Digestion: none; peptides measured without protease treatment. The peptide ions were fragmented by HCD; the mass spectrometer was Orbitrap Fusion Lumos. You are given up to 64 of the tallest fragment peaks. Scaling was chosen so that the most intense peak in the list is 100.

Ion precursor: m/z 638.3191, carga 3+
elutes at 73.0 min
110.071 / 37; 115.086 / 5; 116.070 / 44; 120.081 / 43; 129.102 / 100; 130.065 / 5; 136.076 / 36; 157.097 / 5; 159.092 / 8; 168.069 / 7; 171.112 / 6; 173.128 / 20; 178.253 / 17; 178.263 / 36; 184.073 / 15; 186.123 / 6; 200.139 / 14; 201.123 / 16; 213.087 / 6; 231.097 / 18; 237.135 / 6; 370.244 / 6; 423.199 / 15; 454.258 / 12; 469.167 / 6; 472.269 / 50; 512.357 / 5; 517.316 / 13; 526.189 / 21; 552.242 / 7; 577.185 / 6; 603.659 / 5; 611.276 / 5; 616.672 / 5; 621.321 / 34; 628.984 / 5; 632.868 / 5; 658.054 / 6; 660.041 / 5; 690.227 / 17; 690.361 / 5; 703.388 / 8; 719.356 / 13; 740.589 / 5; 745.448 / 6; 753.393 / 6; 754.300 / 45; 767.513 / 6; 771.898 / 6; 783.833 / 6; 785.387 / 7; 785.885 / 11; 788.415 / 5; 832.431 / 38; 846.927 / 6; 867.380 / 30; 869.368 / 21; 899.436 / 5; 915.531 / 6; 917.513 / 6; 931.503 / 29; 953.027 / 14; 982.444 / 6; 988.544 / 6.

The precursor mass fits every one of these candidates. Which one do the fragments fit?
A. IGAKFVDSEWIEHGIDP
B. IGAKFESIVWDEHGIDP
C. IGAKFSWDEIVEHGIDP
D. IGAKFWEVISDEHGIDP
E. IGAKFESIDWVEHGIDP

Result: D, IGAKFWEVISDEHGIDP. The number of matched b and y ions is 7 for A, 7 for B, 7 for C, 12 for D and 7 for E.

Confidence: confident
Fragment ions: 116.070 (y1+); 231.097 (y2+); 869.368 (y8+); 982.444 (y9+); 171.112 (b2+); 370.244 (b4+); 517.316 (b5+); 703.388 (b6+); 832.431 (b7+); 931.503 (b8+); 785.387 (b14++); 899.436 (b16++); 213.087 (y2-H2O+); 423.199 (internal HGID); 469.167 (internal SDEH); 110.071 (Imm-H); 120.081 (Imm-F); 159.092 (Imm-W); 785.885 (b14++ isotope)